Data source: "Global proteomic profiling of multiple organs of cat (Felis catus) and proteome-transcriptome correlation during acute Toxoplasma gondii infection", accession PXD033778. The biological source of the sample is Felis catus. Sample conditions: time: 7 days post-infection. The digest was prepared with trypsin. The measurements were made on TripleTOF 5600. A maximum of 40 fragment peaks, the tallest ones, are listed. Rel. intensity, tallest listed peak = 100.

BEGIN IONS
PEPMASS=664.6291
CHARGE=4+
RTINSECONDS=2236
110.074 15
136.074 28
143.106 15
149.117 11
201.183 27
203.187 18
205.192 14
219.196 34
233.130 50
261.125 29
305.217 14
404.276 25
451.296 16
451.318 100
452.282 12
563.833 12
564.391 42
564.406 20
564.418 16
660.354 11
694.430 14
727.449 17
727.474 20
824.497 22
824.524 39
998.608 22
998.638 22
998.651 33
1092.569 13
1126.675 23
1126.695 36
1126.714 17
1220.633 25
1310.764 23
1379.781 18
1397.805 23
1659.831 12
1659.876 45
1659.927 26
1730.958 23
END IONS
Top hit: (+304.21)-VIRPLDQPSSFDATPYIK(+304.21), 0.99
Formula: C108[13C]14H195N29[15N]2O34
Protein match: TATA-binding protein interacting (TIP20) domain-containing protein (CAND1, A0ABI7XIP5)
Protein's organism: Felis catus
Interpreted peaks:
- y1, 451.318
- internal PY-CO, 233.130
- b12, 1659.876
- y4, 824.524
- b7, 1126.695
- internal PY, 261.125
- imm(Y), 136.074
- b1, 404.276
- b9, 1310.764
- b10, 1397.805
- b13, 1730.958
- b6, 998.638
- y2, 564.406
- y3, 727.474
- b10-H2O, 1379.781
- intact tag, 305.217